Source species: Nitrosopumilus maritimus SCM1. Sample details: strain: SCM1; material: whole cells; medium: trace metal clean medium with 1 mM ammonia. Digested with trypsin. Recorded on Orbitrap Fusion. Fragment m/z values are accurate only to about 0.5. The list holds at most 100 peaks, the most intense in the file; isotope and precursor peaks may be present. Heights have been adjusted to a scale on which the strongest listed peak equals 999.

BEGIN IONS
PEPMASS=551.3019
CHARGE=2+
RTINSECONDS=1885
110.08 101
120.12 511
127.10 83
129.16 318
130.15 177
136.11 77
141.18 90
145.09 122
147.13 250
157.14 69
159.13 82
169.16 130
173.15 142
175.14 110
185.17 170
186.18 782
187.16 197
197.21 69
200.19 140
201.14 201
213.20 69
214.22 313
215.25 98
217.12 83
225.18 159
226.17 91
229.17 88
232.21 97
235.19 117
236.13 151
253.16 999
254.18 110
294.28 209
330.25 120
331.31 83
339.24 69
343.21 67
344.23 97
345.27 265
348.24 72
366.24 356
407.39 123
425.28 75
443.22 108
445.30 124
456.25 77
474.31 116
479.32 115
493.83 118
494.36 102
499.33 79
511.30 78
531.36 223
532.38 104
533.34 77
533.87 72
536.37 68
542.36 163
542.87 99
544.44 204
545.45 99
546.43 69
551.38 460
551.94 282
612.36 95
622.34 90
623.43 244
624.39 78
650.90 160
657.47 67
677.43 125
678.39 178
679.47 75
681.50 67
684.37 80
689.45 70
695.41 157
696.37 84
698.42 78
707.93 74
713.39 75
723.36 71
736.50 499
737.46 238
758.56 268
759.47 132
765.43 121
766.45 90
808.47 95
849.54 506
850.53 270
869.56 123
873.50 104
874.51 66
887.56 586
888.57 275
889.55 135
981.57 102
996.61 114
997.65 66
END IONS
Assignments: 147.13 y1 +K; 294.28 y2 +F; 407.39 y3 +L; 536.37 y4 +E; 623.43 y5 +S; 736.50 y6 +I; 849.54 y7 +I; 425.28 y7^2; 493.83 y8^2 +H; 253.16 b2 +DH; 366.24 b3 +I; 479.32 b4 +I; 695.41 b6 +SE; 808.47 b7 +L; 129.16 y1-H2O; 235.19 b2-H2O; 348.24 b3-H2O; 677.43 b6-H2O; 225.18 a2; 542.36 parent-H2O^2; 110.08 H immonium; 120.12 F immonium; 624.39 y5 isotope; 696.37 b6 isotope; 737.46 y6 isotope; 850.53 y7 isotope
Suggested sequence: DHIISELFK, probability 99%
Theoretical neutral mass: 1100.5866 Da
Intensity explained: 37%
Backbone bonds with an ion: 8 of 8
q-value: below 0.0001
Protein match: Transcriptional regulator, AsnC family (Nmar_1587, A9A605)